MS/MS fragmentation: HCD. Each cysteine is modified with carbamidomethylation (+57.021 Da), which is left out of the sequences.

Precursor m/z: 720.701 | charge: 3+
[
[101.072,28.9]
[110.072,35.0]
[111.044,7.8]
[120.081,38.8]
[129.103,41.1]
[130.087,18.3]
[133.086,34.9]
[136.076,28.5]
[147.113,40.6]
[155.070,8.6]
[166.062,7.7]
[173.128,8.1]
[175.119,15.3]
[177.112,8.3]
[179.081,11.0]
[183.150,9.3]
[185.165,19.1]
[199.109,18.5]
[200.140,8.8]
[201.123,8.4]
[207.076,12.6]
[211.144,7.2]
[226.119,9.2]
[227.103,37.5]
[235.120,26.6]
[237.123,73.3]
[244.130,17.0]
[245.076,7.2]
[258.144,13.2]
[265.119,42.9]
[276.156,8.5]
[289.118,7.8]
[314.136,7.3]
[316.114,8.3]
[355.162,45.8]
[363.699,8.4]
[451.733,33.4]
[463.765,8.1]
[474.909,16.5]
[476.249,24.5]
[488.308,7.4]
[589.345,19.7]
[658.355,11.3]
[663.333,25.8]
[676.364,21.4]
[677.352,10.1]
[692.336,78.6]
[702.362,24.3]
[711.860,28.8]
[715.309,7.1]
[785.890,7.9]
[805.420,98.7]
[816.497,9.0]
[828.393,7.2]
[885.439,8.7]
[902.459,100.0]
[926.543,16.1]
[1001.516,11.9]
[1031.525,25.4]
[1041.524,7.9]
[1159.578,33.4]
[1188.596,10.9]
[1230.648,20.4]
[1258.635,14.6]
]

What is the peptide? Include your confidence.
RTAFTDLPEQVPESISNQK (almost certain, 99%)

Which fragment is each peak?
101.072	imm Q
120.081	imm F
129.103	y1-H2O+
130.087	y1-NH3+
147.113	y1+
173.128	internal-SI-CO
183.150	internal-LP-CO
199.109	internal-PE-CO
201.123	internal-SI
211.144	internal-LP
227.103	internal-PE
258.144	y2-NH3+
314.136	internal-PES
355.162	internal-PEQ
451.733	b8++
476.249	y4+
658.355	y6-H2O+
676.364	y6+
692.336	b6+
805.420	b7+
885.439	b8-NH3+
902.459	b8+
1001.516	y9+
1031.525	b9+
1159.578	b10+
1230.648	a11+
1258.635	b11+

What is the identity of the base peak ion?
m/z 902.459 represents b8+, namely the first 8 residues (RTAFTDLP), charge 1+.